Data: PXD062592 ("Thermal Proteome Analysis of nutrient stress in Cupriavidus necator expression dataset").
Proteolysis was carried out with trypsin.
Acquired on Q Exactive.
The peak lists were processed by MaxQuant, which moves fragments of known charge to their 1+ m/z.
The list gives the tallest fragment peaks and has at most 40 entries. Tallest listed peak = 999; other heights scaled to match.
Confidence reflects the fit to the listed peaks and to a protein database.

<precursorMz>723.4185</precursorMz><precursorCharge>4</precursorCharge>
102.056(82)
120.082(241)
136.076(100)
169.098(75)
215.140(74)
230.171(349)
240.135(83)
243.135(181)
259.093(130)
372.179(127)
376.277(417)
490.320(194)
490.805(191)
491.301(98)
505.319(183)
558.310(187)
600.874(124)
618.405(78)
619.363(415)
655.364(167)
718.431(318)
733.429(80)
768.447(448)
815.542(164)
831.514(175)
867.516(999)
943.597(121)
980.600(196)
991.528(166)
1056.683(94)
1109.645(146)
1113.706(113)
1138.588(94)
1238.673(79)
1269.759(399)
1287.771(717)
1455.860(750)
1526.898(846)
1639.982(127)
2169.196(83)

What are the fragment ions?
102.056 → immonium E
120.082 → immonium F
169.098 → internal PA
215.140 → internal LE-CO
230.171 → tag ion
240.135 → internal PAA
243.135 → internal LE
376.277 → y1
505.319 → y2
600.874 → b8^2
618.405 → y3
733.429 → y4
815.542 → b3
943.597 → b5
991.528 → y7
1056.683 → b6
1113.706 → b7
1138.588 → y8
1269.759 → b9-H2O
1287.771 → b9
1455.860 → b11
1526.898 → b12
1639.982 → b13

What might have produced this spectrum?
[TMT6plex]-K[TMT6plex]LDGALGSSPAAILFGSNDLEK[TMT6plex], 99%

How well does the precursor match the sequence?
Theory gives m/z 723.4178; the error is then +1.0 ppm.

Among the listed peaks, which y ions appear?
y1, y2, y3, y4, y7 and y8.

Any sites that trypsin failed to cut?
1, on the C-terminal side of K1.